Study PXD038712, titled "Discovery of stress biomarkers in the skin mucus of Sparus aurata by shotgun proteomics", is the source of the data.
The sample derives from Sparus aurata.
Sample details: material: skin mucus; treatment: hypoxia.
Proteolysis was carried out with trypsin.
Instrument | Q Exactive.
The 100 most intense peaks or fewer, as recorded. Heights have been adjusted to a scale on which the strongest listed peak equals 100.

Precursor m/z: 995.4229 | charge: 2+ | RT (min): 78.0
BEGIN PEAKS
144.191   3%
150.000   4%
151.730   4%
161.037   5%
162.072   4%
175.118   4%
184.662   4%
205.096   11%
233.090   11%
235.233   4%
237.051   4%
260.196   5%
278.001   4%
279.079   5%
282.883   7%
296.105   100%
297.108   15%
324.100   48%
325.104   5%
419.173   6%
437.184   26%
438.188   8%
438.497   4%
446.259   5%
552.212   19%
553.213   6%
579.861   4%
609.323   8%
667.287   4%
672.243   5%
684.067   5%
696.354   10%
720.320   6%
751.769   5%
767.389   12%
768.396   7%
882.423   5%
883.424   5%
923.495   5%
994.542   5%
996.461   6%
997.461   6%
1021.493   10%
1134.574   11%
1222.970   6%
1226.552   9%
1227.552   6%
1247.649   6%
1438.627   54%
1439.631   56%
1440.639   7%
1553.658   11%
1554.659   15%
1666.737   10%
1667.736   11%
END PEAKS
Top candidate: C[+57.0215]YLDPDTENDASYGELK
Est. probability: 99%
Mods: carbamidomethylation on C1 | Bonds covered: 10 of 16 | Taxon: Sparus aurata | Measured neutral mass: 1988.831 Da | Residues the ladder does not order: C1-Y2, P5-D6, T7-N9, G14-E15, L16-K17
Explained peaks: 260.196 (y2); 296.105 (a2); 297.108 (a2 iso1); 324.100 (b2); 325.104 (b2 iso1); 419.173 (b3-H2O); 437.184 (b3); 438.188 (b3 iso1); 446.259 (y4); 552.212 (b4); 553.213 (b4 iso1); 609.323 (y5); 672.243 (internal PDTEND); 696.354 (y6); 767.389 (y7); 768.396 (y7 iso1); 882.423 (y8); 883.424 (y8 iso1); 1226.552 (y11); 1227.552 (y11 iso1); 1438.627 (y13); 1439.631 (y13 iso1); 1440.639 (y13 iso2); 1553.658 (y14); 1554.659 (y14 iso1); 1666.737 (y15); 1667.736 (y15 iso1)